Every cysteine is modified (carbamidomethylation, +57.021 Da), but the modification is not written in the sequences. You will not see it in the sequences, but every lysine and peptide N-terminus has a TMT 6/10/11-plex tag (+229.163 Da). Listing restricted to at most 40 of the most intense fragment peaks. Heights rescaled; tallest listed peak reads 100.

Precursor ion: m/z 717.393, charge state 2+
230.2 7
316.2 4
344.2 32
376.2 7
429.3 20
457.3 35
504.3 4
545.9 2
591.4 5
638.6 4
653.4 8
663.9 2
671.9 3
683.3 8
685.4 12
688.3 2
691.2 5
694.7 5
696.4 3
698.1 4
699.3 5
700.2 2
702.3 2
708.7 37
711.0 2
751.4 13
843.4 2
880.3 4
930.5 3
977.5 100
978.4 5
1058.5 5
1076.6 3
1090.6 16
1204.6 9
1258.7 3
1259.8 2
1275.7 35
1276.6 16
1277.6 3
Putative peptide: NLPECSQK [high, 99%]
Mods: only the fixed ones
Chemical formula: C55[13C]8H106N14[15N]2O19S
Theoretical neutral mass: 1432.7750 Da
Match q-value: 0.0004
Precursor neutral mass: 1432.771 Da
Residues whose order the peaks leave open: P3-E4
Fragment assignments: 316.2 a1, 344.2 b1, 376.2 y1, 429.3 a2, 457.3 b2, 504.3 y2, 591.4 y3, 683.3 b4, 708.7 precursor-H2O++, 751.4 y4, 843.4 b5, 930.5 b6, 977.5 y6, 978.4 y6 13C, 1058.5 b7, 1090.6 y7

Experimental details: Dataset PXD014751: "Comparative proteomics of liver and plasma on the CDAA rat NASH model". Derived from Rattus norvegicus. Experimental condition: strain: Han Wistar (RjHan:WI); time: 12 weeks on diet; diet: CDAA and CSAA animals mixed in one TMT plex. The protease used was trypsin. Instrument and fragmentation method: Orbitrap Fusion Lumos, CID. Fragment masses are of low resolution, good to about 0.5 m/z.